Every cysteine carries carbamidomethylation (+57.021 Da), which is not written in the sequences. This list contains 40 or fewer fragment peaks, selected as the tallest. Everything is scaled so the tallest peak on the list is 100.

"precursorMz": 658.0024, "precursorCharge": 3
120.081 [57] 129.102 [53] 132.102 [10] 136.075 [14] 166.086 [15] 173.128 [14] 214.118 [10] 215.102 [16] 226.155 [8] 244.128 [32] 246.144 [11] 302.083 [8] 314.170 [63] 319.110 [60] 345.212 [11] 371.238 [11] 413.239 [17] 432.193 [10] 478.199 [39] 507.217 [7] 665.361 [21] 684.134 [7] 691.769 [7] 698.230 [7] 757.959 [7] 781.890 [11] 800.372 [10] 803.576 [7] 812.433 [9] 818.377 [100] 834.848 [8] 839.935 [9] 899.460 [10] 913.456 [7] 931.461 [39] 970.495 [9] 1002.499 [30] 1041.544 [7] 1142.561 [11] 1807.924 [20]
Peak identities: 120.081 -> F immonium; 166.086 -> y1+; 665.361 -> y6+; 800.372 -> b7-H2O+; 812.433 -> y7+; 818.377 -> b7+; 899.460 -> y8+; 913.456 -> b8-H2O+; 931.461 -> b8+; 970.495 -> y9+; 1002.499 -> b9+; 1041.544 -> y10+; 1142.561 -> b11-H2O+
ID: EAFREANLAASFGKSINF
Conf.: fairly high
PTMs: none
Elemental formula: C89H134N24O27
Cleavages seen: 7 of 17
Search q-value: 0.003
Neutral mass: 1970.985 Da
Residues whose order the peaks leave open: E1-N7, G13-N17

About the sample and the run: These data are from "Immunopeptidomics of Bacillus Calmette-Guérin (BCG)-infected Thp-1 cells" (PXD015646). Sample details: organism: Homo sapiens infected with Mycobacterium bovis BCG; strain: THP-1; material: macrophage-like cells (PMA-differentiated); treatment: infection with BCG-GFP; extract: HLA class I-bound peptides (W6/32 immunoprecipitation); fraction: pooled even HPLC fractions. Digestion enzyme: none used. Spectra were acquired on Orbitrap Fusion Lumos.